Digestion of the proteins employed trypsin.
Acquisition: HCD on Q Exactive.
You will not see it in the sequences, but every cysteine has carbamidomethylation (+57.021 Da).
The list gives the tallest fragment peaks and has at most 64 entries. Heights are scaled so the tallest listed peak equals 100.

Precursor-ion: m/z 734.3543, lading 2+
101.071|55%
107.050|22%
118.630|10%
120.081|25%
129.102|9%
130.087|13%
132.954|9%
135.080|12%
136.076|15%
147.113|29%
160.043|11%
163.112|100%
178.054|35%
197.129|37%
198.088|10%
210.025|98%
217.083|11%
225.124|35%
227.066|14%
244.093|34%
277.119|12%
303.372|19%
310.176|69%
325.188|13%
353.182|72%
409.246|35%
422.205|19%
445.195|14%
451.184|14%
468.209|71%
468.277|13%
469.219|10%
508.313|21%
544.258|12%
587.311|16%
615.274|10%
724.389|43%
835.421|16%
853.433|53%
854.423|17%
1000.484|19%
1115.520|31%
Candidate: (-17.03)-QLQDFETDVVYK
Assignment confidence: 0.99
Not ruled out: none found
Error: +0.8 ppm
Matched intensity: 62%
Cleavages seen: 9 of 11
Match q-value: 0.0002
Measured neutral mass: 1466.694 Da
Order taken from the database: Q1-L2, T7-D8
Annotation:
147.113 → y1
310.176 → y2
409.246 → y3
508.313 → y4
724.389 → y6
853.433 → y7
1115.520 → y9
225.124 → b2
353.182 → b3
468.209 → b4
615.274 → b5
129.102 → y1-H2O
130.087 → y1-NH3
835.421 → y7-H2O
451.184 → b4-NH3
197.129 → a2
325.188 → a3
217.083 → int. TD
244.093 → int. QD
277.119 → int. FE
445.195 → int. ETDV
101.071 → Q immonium
120.081 → F immonium
136.076 → Y immonium